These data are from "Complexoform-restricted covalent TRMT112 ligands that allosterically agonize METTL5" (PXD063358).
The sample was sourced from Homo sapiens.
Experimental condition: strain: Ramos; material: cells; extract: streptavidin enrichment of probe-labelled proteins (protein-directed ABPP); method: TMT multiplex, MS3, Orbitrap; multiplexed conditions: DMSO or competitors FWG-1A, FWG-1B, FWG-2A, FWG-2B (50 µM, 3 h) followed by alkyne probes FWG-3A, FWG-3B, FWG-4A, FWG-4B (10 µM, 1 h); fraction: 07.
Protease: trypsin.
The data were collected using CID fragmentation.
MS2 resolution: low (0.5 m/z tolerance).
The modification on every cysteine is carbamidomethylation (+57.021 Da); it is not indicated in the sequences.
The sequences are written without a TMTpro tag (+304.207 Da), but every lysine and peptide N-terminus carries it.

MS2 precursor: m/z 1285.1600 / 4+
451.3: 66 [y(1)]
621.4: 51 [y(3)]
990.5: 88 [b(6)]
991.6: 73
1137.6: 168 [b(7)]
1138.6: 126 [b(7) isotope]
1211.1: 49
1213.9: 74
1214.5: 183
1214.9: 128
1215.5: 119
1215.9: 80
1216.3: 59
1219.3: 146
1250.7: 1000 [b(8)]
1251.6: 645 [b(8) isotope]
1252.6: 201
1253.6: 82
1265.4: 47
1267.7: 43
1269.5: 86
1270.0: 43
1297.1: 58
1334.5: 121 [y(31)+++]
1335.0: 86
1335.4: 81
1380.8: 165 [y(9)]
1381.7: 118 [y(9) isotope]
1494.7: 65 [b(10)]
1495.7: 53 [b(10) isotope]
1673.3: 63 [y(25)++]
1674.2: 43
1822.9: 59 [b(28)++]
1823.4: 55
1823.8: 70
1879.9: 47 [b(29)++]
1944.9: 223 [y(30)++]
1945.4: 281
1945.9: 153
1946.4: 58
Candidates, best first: {"ELENAEFIPM(ox)PDSPSPLSAAFSESEKDTLPYEELQGLK": "90%"}
Mass error: -1.7 ppm; Intensity explained: 57%; Backbone bonds with an ion: 9 of 37; Protein's organism: Homo sapiens; Neutral mass: 5136.611 Da